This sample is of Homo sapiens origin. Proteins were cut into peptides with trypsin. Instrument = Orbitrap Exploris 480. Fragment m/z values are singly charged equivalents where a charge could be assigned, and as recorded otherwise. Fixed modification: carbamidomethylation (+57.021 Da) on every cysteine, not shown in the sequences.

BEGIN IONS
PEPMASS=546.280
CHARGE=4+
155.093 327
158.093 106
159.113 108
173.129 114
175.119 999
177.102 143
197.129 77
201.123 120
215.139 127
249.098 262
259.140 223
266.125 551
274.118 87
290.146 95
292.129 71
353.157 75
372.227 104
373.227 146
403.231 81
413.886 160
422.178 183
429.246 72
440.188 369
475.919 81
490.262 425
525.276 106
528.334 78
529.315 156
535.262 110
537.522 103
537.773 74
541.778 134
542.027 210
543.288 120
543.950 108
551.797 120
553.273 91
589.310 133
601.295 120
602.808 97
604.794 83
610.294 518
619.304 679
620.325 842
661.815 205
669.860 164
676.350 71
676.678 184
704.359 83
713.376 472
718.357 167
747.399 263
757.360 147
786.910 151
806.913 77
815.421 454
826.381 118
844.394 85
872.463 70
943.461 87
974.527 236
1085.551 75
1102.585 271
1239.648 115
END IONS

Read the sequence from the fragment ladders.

Converting the precursor at m/z 546.280 (4+) to neutral mass gives 2181.091 Da.

y ladder, read from the C-terminal end, beginning with water plus a proton (19.018):
y1 175.119: +156.101 = R
y2 290.146: +115.027 = D
y3 403.231: +113.085 = L/I
y4 490.262: +87.031 = S
y5 619.304: +129.042 = E
y6 747.399: +128.095 = K
y8 974.527: +227.128 = a gap (could be A + R, or L/I + N, or Q + V, in either order)
y9 1102.585: +128.058 = Q
y10 1239.648: +137.063 = H
From the final y ion to the full peptide (MH+): 942.45 = a gap, left open

With a proton (1.007) as the starting point, the b ladder from the N-terminus reads:
b2 266.125: +265.118 = a gap (could be H + Q, in either order)
b3 353.157: +87.032 = S
b4 440.188: +87.031 = S
b5 553.273: +113.085 = L/I
b6 610.294: +57.021 = G
b7 757.360: +147.066 = F
b8 844.394: +87.034 = S
b9 943.461: +99.067 = V

From these steps alone: <265.118>SSLGFSVHQ<227.128>KESLDR. Leu and Ile weigh the same, so both are written L.

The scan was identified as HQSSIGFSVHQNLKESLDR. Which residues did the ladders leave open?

265.118 = HQ (calculated 265.117)
227.128 = NL (calculated 227.127)
The whole peptide comes to 2181.093 Da, against 2181.091 measured.

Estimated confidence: 0.99
Assignments:
y(1) 175.119
y(2) 290.146
y(3) 403.231
y(4) 490.262
y(5) 619.304
y(6) 747.399
y(8) 974.527
y(9) 1102.585
y(9)^2+ 551.797
y(10) 1239.648
y(10)^2+ 620.325
y(10)^3+ 413.886
y(11)^2+ 669.860
y(12)^2+ 713.376
y(12)^3+ 475.919
y(13)^2+ 786.910
y(14)^2+ 815.421
y(14)^3+ 543.950
b(2) 266.125
b(3) 353.157
b(4) 440.188
b(5) 553.273
b(6) 610.294
b(7) 757.360
b(8) 844.394
b(9) 943.461
b(11)^2+ 604.794
b(12)^2+ 661.815
b(13)^2+ 718.357
y(1)-NH3 158.093
y(5)-H2O 601.295
y(9)-NH3 1085.551
y(9)-NH3^2+ 543.288
y(14)-NH3^2+ 806.913
b(2)-NH3 249.098
b(4)-H2O 422.178
b(5)-H2O 535.262
b(8)-H2O 826.381
a(5) 525.276
parent-H2O^4+ 541.778
parent-NH3^4+ 542.027
int(SI-CO) 173.129
int(SI) 201.123
int(GFS-H2O) 274.118
int(GFS) 292.129